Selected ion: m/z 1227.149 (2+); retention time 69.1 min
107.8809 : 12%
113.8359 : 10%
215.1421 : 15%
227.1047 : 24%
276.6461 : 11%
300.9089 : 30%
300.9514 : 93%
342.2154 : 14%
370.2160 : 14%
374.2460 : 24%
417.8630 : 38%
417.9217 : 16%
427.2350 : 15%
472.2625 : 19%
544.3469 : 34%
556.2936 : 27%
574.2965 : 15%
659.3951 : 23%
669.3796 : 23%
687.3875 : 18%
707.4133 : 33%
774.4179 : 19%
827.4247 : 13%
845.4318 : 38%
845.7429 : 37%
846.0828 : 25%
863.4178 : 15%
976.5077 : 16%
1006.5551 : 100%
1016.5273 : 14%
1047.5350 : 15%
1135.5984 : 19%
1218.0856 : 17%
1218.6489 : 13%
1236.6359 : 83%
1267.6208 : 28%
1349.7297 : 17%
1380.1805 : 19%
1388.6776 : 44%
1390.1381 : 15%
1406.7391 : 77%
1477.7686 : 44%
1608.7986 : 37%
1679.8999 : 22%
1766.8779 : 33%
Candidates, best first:
#1 GLAGAGFLSAMAGITEPAMYGINLK: near certain
Explained intensity: 60%; Bonds covered: 15 of 24; Precursor neutral mass: 2452.283 Da; Order not fixed by the main ion series: G1-A5, P17-M19, G21-I22, N23-K25
Fragment ions: y9+ 1006.56, y11+ 1236.64, y13+ 1406.74, y14+ 1477.77, y15+ 1608.80, y5+ 544.35, y6+ 707.41, y17+ 1766.88, b7-H2O+ 556.29, y3+ 374.25, internal-EP 227.10, b8-H2O+ 669.38, a8+ 659.40, y10+ 1135.60, b9+ 774.42, b8+ 687.39, y12+ 1349.73, b11+ 976.51, b7+ 574.30, internal-IT 215.14, b12+ 1047.54, b6+ 427.24, b5+ 370.22, a5+ 342.22, b10-H2O+ 827.42, parent-NH3++ 1218.65

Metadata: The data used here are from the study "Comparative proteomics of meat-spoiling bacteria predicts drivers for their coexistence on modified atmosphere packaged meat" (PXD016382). Experimental condition: material: bacterial cells; medium: meat simulation medium; time: exponential growth phase. The sample was digested using trypsin. The fragmentation method was HCD, and the measurements were made on Q Exactive HF-X.